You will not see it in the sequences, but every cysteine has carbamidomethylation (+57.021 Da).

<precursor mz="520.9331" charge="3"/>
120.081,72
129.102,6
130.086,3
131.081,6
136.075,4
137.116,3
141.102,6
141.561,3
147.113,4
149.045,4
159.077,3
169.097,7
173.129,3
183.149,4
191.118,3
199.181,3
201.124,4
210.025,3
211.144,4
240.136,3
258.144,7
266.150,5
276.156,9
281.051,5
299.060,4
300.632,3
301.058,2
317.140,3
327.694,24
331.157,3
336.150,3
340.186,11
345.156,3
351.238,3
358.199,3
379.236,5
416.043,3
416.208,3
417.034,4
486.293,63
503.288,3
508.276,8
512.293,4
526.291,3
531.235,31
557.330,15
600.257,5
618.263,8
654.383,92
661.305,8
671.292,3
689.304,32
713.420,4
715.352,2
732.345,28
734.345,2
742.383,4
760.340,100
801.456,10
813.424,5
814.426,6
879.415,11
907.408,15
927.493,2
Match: CRVN[+0.9840]SAAFPAPIEK [99%]
PTMs: deamidation on N4 | Chemical formula: C68H109N19O21S | Calculated monoisotopic mass: 1559.7766 Da | Precursor mass error: +0.5 ppm | Cleavages seen: 11 of 13 | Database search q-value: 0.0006 | Observed mass: 1559.777 Da | Order taken from the database: C1-R2, P11-I12
Fragment ions: {"147.113": "y_1", "276.156": "y_2", "486.293": "y_4", "557.330": "y_5", "654.383": "y_6", "327.694": "y_6^2+", "801.456": "y_7", "317.140": "b_2", "416.208": "b_3", "531.235": "b_4", "618.263": "b_5", "689.304": "b_6", "345.156": "b_6^2+", "760.340": "b_7", "907.408": "b_8", "129.102": "y_1-H2O", "130.086": "y_1-NH3", "258.144": "y_2-H2O", "600.257": "b_5-H2O", "300.632": "b_5-H2O^2+", "671.292": "b_6-H2O", "336.150": "b_6-H2O^2+", "661.305": "a_6", "732.345": "a_7", "879.415": "a_8", "131.081": "SA-CO internal", "141.102": "PA-CO internal", "159.077": "SA internal", "169.097": "PA internal", "183.149": "PI-CO internal", "211.144": "PI internal", "266.150": "PAP internal", "340.186": "PIE internal", "379.236": "PAPI internal", "508.276": "PAPIE internal", "120.081": "imm(F)"}

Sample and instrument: Peptides were produced with trypsin as the protease. The spectra come from Orbitrap Fusion, and fragmentation was by HCD.